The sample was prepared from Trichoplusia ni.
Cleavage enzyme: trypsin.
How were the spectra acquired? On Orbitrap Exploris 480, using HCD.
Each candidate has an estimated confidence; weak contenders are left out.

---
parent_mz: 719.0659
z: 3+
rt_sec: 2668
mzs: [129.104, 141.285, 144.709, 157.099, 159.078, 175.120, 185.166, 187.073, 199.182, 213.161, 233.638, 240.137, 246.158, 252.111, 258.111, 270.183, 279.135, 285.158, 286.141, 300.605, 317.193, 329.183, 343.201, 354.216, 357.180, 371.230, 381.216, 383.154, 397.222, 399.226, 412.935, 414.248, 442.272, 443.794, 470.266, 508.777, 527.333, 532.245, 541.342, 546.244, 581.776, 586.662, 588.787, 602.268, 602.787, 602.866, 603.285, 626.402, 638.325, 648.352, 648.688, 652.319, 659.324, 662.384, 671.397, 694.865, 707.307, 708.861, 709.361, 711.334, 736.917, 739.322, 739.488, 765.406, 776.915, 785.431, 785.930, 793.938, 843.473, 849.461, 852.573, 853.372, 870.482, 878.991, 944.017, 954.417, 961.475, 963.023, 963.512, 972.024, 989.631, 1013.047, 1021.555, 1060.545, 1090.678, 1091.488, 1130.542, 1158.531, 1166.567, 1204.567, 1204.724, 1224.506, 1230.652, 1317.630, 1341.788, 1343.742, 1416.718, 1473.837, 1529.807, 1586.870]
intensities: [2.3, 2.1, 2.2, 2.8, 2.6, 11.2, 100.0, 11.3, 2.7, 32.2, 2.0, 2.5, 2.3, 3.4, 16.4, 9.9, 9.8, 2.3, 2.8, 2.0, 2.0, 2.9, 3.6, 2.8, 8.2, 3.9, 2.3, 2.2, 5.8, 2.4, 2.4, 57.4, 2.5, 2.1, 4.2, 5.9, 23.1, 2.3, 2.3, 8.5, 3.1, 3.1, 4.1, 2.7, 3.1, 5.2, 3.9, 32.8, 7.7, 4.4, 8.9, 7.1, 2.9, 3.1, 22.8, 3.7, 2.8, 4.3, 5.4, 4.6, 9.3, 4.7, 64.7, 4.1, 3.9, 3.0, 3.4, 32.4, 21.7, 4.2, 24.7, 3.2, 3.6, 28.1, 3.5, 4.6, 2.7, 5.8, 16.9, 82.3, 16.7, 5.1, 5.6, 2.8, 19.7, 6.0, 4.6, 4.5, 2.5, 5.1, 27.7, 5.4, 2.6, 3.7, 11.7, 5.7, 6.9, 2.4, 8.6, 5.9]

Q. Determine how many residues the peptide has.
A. Residue count: 20.

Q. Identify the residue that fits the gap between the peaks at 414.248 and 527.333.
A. Gap of 113.085 observed, consistent with residue mass 113.084 for leucine or isoleucine (L/I).

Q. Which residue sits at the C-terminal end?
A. R, that is, arginine.

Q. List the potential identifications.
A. LVGEAVNMHNTHIIVIPAAR
ID confidence: high, 99%

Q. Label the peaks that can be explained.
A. 175.120 [y(1) +R], 246.158 [y(2) +A], 317.193 [y(3) +A], 414.248 [y(4) +P], 527.333 [y(5) +I], 626.402 [y(6) +V], 739.488 [y(7) +I], 852.573 [y(8) +I], 989.631 [y(9) +H], 1090.678 [y(10) +T], 1204.724 [y(11) +N], 602.866 [y(11)^2], 1341.788 [y(12) +H], 671.397 [y(12)^2], 736.917 [y(13)^2 +M], 1586.870 [y(14) +N], 793.938 [y(14)^2], 843.473 [y(15)^2 +V], 878.991 [y(16)^2 +A], 972.024 [y(18)^2 +GE], 648.352 [y(18)^3], 1021.555 [y(19)^2 +V], 213.161 [b(2) +LV], 270.183 [b(3) +G], 399.226 [b(4) +E], 470.266 [b(5) +A], 1166.567 [b(11)], 652.319 [b(12)^2 +H], 1416.718 [b(13) +I], 708.861 [b(13)^2], 1529.807 [b(14) +I], 765.406 [b(14)^2], 397.222 [y(4)-NH3], 662.384 [y(12)-H2O^2], 785.431 [y(14)-NH3^2], 870.482 [y(16)-NH3^2], 963.023 [y(18)-H2O^2], 963.512 [y(18)-NH3^2], 1013.047 [y(19)-NH3^2], 381.216 [b(4)-H2O], 185.166 [a(2)], 371.230 [a(4)], 442.272 [a(5)], 129.104 [int. VG-CO], 157.099 [int. VG], 159.078 [int. GE-CO], 187.073 [int. GE], 240.137 [int. PAA], 252.111 [int. HN], 258.111 [int. GEA], 285.158 [int. AVN], 286.141 [int. VGE], 357.180 [int. VGEA], 383.154 [int. NMH], 648.688 [y(18)^3+i], 709.361 [b(13)^2+i], 785.930 [y(14)-NH3^2+i]